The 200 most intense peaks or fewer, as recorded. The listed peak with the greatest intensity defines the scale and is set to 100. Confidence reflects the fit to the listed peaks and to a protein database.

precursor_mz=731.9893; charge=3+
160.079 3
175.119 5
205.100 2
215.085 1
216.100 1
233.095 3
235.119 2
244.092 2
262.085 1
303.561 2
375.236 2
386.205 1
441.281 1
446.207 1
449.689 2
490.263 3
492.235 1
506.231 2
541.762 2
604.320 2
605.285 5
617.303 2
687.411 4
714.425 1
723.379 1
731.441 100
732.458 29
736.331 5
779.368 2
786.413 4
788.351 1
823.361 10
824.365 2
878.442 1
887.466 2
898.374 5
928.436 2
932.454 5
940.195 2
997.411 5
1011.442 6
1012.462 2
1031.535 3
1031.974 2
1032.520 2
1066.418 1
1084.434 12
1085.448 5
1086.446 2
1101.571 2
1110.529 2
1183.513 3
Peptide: MTVDEHGQLVSC[+71.0371]SMDDTVR (0.99)
Monoisotopic mass: 2192.9500 Da
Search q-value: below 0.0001
Source protein: WD repeat-containing protein 1 (WDR1, Q2KJH4)
Location: 371-389
Organism: Bos taurus
Measured neutral mass: 2192.946 Da
Residues whose order the peaks leave open: V3-Q8, T17-V18
Peaks accounted for:
ion	m/z
y1	175.12
a2	205.10
b2-H2O	215.09
b2	233.10
internal-SC[+71.0371]	262.09
y3	375.24
b8++	449.69
y4	490.26
b9++	506.23
y5	605.29
y6	736.33
y7	823.36
y7 M+1	824.37
b8	898.37
y8	997.41
b9	1011.44
y18++	1031.97
y9-H2O	1066.42
y9	1084.43
b10	1110.53
y10	1183.51

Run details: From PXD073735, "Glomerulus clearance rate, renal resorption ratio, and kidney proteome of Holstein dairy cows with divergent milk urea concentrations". The sample was taken from Bos taurus. Recorded for this sample: strain: German Holstein; material: kidney cortex and medulla; medium: total mixed ration, 15% crude protein. Digestion enzyme: trypsin. The instrument used was Q Exactive HF.